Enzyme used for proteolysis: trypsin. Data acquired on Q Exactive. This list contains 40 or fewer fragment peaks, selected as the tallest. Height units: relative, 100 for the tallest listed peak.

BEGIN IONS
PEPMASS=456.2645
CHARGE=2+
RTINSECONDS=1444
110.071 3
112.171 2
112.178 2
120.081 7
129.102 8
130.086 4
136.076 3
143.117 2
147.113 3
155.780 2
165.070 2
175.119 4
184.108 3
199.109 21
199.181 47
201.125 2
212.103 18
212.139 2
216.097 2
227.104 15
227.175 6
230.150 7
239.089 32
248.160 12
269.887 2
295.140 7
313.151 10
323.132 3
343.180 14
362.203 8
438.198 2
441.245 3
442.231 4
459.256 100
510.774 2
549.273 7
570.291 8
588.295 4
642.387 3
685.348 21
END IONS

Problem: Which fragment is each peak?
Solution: {"y1+ +K": 147.11, "y2+ +T": 248.16, "y3+ +N": 362.20, "y4+ +P": 459.26, "y5+ +E": 588.30, "y6+ +P": 685.35, "y6++": 343.18, "b2+ +II": 227.18, "y1-H2O+": 129.10, "y1-NH3+": 130.09, "y2-H2O+": 230.15, "y4-H2O+": 441.25, "y4-NH3+": 442.23, "y5-H2O+": 570.29, "a2+": 199.18, "int. PN-CO": 184.11, "int. PE-CO": 199.11, "int. PN": 212.10, "int. NT": 216.10, "int. PE": 227.10, "int. PNT-H2O": 295.14, "int. PNT": 313.15, "int. PEPN": 438.20}

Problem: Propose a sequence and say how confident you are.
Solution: IIPEPNTK
Probability: 99%
Other possibilities: -

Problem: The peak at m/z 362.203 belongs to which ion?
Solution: The ion y3+ accounts for m/z 362.203: the last 3 residues (NTK), charge 1+.

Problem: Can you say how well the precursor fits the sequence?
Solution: A theoretical m/z of 456.2635 puts the error at +2.3 ppm.

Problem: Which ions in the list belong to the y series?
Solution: y1, y2, y3, y4, y5 and y6.

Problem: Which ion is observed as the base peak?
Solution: The peak at m/z 459.256 belongs to y4+, i.e. the last 4 residues (PNTK), charge 1+.